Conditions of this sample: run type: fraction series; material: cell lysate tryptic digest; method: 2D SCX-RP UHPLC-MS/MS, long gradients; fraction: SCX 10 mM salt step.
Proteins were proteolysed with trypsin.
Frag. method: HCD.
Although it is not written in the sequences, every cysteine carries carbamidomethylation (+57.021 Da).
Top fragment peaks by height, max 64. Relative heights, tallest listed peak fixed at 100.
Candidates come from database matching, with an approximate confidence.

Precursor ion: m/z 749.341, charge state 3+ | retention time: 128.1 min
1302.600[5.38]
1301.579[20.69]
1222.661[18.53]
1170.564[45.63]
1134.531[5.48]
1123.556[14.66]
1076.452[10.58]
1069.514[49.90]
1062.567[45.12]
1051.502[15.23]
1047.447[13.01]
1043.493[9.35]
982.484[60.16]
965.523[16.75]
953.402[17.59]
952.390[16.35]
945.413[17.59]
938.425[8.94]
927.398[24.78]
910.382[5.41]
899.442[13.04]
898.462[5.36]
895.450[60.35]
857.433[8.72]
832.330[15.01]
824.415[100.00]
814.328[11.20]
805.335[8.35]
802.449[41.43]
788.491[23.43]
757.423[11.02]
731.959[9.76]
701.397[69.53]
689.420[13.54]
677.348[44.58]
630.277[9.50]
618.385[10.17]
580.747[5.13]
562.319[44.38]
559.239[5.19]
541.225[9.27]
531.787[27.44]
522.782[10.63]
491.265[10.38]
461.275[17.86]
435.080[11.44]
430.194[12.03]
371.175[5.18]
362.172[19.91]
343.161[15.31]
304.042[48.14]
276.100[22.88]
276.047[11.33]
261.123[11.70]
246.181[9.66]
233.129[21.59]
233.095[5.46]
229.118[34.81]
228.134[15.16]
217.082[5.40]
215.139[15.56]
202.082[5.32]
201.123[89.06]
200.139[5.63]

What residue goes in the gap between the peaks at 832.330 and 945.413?
For a gap of 113.083, the match is leucine or isoleucine (L/I), with residue mass 113.084.

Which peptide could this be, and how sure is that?
#1 DLNSQ(+0.98)ADSLMTSSAFDTSQVK 0.99

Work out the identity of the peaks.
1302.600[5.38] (n/a)
1301.579[20.69] (n/a)
1222.661[18.53] (n/a)
1170.564[45.63] (y11)
1134.531[5.48] (n/a)
1123.556[14.66] (n/a)
1076.452[10.58] (b10)
1069.514[49.90] (y10)
1062.567[45.12] (n/a)
1051.502[15.23] (y10-H2O)
1047.447[13.01] (n/a)
1043.493[9.35] (n/a)
982.484[60.16] (y9)
965.523[16.75] (n/a)
953.402[17.59] (n/a)
952.390[16.35] (n/a)
945.413[17.59] (b9)
938.425[8.94] (n/a)
927.398[24.78] (b9-H2O)
910.382[5.41] (n/a)
899.442[13.04] (n/a)
898.462[5.36] (n/a)
895.450[60.35] (y8)
857.433[8.72] (n/a)
832.330[15.01] (b8)
824.415[100.00] (y7)
814.328[11.20] (b8-H2O)
805.335[8.35] (n/a)
802.449[41.43] (n/a)
788.491[23.43] (n/a)
757.423[11.02] (n/a)
731.959[9.76] (n/a)
701.397[69.53] (n/a)
689.420[13.54] (n/a)
677.348[44.58] (y6)
630.277[9.50] (b6)
618.385[10.17] (n/a)
580.747[5.13] (n/a)
562.319[44.38] (y5)
559.239[5.19] (b5)
541.225[9.27] (b5-H2O)
531.787[27.44] (n/a)
522.782[10.63] (n/a)
491.265[10.38] (n/a)
461.275[17.86] (y4)
435.080[11.44] (n/a)
430.194[12.03] (b4)
371.175[5.18] (n/a)
362.172[19.91] (n/a)
343.161[15.31] (b3)
304.042[48.14] (n/a)
276.100[22.88] (n/a)
276.047[11.33] (n/a)
261.123[11.70] (n/a)
246.181[9.66] (y2)
233.129[21.59] (n/a)
233.095[5.46] (internal-MT)
229.118[34.81] (b2)
228.134[15.16] (internal-LN)
217.082[5.40] (internal-SQ(+0.98))
215.139[15.56] (n/a)
202.082[5.32] (internal-NS)
201.123[89.06] (a2)
200.139[5.63] (internal-LN-CO)

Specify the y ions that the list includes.
y2, y4, y5, y6, y7, y8, y9, y10 and y11.